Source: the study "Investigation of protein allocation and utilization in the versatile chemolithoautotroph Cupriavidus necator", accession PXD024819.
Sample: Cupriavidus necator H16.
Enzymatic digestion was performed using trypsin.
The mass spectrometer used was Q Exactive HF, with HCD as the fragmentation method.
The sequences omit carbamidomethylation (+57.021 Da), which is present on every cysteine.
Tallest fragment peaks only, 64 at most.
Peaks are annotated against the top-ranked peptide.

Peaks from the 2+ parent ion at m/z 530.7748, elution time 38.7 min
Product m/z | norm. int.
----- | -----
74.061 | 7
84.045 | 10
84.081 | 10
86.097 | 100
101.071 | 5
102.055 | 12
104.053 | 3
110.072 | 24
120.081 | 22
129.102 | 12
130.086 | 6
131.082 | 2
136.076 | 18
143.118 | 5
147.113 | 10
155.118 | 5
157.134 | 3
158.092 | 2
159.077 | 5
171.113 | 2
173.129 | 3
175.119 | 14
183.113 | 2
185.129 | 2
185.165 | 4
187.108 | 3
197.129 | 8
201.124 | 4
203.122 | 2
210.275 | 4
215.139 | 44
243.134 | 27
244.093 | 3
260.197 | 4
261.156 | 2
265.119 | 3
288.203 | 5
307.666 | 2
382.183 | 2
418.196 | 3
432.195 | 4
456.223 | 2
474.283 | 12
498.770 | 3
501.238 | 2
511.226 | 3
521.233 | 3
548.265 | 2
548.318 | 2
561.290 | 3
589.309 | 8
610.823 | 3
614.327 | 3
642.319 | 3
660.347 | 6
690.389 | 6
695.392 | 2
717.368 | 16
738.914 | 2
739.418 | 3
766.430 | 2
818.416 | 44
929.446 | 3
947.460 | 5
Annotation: 74.061 [imm. T] | 84.045 [imm. E-H2O] | 86.097 [imm. L/I] | 102.055 [imm. E] | 131.082 [int. TG-CO] | 158.092 [y1-NH3] | 159.077 [int. TG] | 175.119 [y1] | 215.139 [a2] | 243.134 [b2] | 244.093 [int. GAD] | 288.203 [y2] | 474.283 [y3] | 589.309 [y4] | 660.347 [y5] | 717.368 [y6] | 818.416 [y7] | 929.446 [y8-H2O] | 947.460 [y8]
Proposed peptides:
#1 LETGADWIR (secure, 99%)
PTMs: none
Explained intensity: 59%
Cleavages seen: 8 of 8
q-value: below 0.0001
Taxon: Cupriavidus necator
Residues the ladder does not order: none